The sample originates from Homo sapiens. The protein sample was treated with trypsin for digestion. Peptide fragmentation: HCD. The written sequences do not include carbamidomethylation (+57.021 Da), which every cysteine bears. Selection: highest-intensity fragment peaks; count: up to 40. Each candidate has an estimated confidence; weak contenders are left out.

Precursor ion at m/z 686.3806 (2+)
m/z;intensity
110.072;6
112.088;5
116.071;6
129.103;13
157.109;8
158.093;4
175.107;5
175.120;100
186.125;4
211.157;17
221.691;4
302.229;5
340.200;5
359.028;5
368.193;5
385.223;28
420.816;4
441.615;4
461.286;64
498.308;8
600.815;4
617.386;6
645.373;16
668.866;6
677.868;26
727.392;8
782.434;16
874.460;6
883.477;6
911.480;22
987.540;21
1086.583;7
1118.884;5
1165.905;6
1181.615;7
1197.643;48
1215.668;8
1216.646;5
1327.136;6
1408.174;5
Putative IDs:
  RVEIFHETGKR, secure
Modifications: none
Chemical formula: C60H98N20O17
Calculated monoisotopic mass: 1370.7419 Da
Explained intensity: 76%
Source protein: WD repeat-containing protein 76 (WDR76, Q9H967)
Position in protein: 573-583
Species: Homo sapiens
Matched peaks: H immonium (110.07) | R-NH3 immonium (112.09) | y1-H2O (157.11) | y1-NH3 (158.09) | y1 (175.12) | int(GK) (186.13) | b3-NH3 (368.19) | b3 (385.22) | y4 (461.29) | b4 (498.31) | b5 (645.37) | precursor-NH3^2 (677.87) | y6 (727.39) | b6 (782.43) | y7 (874.46) | b7 (911.48) | y8 (987.54) | b10 (1197.64) | y10 (1215.67)